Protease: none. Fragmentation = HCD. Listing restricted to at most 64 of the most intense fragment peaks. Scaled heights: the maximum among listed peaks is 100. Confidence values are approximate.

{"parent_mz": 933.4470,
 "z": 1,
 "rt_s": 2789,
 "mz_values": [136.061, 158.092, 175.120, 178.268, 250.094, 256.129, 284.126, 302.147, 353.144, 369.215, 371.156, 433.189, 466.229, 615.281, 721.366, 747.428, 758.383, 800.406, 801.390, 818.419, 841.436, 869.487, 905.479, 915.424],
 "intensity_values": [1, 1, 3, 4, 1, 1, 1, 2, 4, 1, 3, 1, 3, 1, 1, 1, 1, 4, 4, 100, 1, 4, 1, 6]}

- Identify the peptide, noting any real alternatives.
  DPASIMSGR [very high, 99%]

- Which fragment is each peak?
  - y8, 818.42
- y8-H2O, 800.41
- y8-NH3, 801.39
- b4-H2O, 353.14
- y1, 175.12
- b5-H2O, 466.23
- b4, 371.16
- y4-NH3, 433.19
- int(PASI), 369.22
- y7, 721.37
- b6, 615.28
- a3, 256.13
- b3, 284.13

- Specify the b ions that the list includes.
  b3, b4 and b6.

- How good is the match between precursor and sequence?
  The error is +1.2 ppm relative to the theoretical m/z of 933.4458.

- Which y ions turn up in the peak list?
  y1, y7 and y8.